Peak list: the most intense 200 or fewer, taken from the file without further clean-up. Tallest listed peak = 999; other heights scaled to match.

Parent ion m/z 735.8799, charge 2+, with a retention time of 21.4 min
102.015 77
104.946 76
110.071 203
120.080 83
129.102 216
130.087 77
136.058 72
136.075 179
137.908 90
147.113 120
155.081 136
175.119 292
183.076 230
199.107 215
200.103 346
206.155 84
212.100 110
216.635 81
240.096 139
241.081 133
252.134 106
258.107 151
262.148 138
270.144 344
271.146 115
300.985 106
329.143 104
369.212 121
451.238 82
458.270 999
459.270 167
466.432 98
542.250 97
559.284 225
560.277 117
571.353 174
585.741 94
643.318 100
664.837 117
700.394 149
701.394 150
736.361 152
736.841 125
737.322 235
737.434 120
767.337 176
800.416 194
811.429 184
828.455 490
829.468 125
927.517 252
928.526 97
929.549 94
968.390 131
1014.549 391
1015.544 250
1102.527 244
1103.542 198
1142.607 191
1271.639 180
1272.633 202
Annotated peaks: y1 at 175.119, y5 at 559.284, y8 at 800.416, y9^2 at 451.238, y11 at 1102.527, y13 at 1272.633, b2 at 199.107, b3 at 270.144, b4 at 369.212, y5-NH3 at 542.250, b3-H2O at 252.134, b3 M+1 at 271.146
Best match: TPAVSNTGALPGETR (0.99)
Theoretical neutral mass: 1469.7474 Da
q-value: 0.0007
Protein match: ATP-dependent RNA helicase (DDX24, A0A8C0N043)
Position in protein: 263-277
Organism: Canis lupus
Measured neutral mass: 1469.745 Da
Stretches of unproven order: T1-P2, S5-N6, G8-L10, P11-T14

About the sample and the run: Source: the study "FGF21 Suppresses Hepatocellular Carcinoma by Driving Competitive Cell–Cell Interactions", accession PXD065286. The sample analysed here came from Canis lupus familiaris. Recorded for this sample: strain: MDCK; material: cells; genotype: FLAG-tagged ASK1 stable expression with tetracycline-inducible Scrib shRNA; extract: biotin switch, anti-FLAG immunoprecipitation of ASK1, trypsin digest. Digested with trypsin. Data were collected on Q Exactive.